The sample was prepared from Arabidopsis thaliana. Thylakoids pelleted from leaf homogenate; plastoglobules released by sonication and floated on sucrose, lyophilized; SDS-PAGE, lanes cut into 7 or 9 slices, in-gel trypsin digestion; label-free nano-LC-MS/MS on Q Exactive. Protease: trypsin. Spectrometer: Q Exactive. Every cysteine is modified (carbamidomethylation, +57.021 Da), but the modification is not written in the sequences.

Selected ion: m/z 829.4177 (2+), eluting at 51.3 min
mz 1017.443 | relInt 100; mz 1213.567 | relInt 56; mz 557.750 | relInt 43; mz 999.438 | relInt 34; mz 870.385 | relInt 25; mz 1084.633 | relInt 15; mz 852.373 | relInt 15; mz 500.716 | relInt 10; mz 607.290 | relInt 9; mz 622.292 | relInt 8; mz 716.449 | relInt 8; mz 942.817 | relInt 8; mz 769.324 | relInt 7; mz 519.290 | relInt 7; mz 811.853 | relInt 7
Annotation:
769.32 → b6
870.39 → b7 +T
1017.44 → b8 +F
1213.57 → b10 +PV
852.37 → b7-H2O
999.44 → b8-H2O
Suggested sequence: M(ox)PTFFETFPVVLVD
Confidence in the match: more likely than not, 65%
Not ruled out: none
Neutral mass: 1656.821 Da